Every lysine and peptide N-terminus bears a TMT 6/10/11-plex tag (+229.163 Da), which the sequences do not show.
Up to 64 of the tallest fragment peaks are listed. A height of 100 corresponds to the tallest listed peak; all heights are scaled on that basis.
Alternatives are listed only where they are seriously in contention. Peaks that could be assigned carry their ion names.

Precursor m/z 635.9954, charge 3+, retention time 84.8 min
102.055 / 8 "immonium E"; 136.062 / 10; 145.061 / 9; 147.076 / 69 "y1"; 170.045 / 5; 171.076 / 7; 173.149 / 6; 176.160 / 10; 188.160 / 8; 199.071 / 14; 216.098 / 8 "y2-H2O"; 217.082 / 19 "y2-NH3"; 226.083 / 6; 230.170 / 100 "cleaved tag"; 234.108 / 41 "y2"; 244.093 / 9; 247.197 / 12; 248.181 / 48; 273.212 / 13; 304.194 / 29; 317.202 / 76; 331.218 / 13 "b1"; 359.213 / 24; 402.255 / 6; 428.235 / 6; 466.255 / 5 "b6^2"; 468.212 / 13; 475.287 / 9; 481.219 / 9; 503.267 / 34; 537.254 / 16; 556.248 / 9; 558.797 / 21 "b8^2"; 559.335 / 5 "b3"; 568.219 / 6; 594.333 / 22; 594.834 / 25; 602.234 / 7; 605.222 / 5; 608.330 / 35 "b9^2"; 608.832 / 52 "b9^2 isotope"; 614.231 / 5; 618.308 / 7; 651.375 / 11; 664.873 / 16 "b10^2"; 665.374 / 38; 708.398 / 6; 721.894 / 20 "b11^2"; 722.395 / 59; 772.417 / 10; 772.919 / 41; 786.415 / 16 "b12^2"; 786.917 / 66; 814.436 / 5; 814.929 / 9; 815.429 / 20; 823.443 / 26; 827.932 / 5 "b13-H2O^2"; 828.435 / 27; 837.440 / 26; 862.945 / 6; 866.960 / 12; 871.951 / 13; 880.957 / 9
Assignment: TVETRDGQVINETSQ [99%]
Modifications: only the fixed ones; Chemical formula: C75[13C]4H133N22[15N]O31; Monoisotopic mass: 1904.9642 Da; Precursor mass error: +0.1 ppm; Explained intensity: 34%; Backbone bonds with an ion: 10 of 14; From protein: Vimentin (VIM, P08670); Protein's organism: Homo sapiens; Observed mass: 1904.964 Da; Stretches of unproven order: V2-E3, T4-D6, G7-Q8

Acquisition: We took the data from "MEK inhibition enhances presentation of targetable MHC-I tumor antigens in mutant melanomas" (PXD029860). Species of origin: Homo sapiens. MHC-I peptide immunoprecipitation from melanoma cell lines treated with MEK inhibitors (binimetinib or trametinib), multiplexed quantitative LC-MS/MS on Orbitrap Q Exactive HF-X or Orbitrap Exploris 480. Sample conditions: strain: SK-MEL-5; material: melanoma cells. The protease used was trypsin. The instrument was Orbitrap Exploris 480, and the fragmentation method was HCD.